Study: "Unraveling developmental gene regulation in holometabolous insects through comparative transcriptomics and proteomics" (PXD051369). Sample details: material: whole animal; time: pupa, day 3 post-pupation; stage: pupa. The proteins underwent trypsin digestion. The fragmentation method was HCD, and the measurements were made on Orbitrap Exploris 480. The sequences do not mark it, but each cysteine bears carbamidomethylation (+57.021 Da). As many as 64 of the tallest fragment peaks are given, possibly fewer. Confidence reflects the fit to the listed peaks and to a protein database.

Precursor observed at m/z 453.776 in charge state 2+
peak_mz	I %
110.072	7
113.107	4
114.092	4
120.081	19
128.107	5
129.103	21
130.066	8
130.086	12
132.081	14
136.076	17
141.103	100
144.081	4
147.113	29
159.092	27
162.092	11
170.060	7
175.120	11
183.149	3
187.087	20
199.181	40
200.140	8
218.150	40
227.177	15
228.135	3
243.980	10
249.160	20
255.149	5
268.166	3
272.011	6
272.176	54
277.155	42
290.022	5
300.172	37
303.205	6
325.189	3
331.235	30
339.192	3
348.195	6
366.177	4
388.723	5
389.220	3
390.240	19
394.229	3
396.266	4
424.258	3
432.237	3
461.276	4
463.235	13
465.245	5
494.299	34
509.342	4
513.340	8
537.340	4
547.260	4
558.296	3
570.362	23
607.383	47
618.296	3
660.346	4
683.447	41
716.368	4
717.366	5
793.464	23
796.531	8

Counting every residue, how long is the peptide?
Residues: 7.

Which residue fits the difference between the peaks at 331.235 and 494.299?
Observed difference: 163.064. Matching residue: tyrosine (Y). Residue mass: 163.063.

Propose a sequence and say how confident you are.
LWIYLAK (almost certain)

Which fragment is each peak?
147.11: y1, 218.15: y2, 331.24: y3, 494.30: y4, 607.38: y5, 793.46: y6, 300.17: b2, 129.10: y1-H2O, 130.09: y1-NH3, 200.14: y2-H2O, 388.72: y6-NH3 2+, 272.18: a2, 348.20: internal-YLA, 390.24: internal-IYL, 461.28: internal-IYLA, 463.24: internal-WIY, 136.08: Y immonium, 159.09: W immonium

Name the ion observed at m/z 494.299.
The peak at m/z 494.299 comes from y4, that is, the last 4 residues (YLAK), charge 1+.

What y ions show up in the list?
y1, y2, y3, y4, y5 and y6.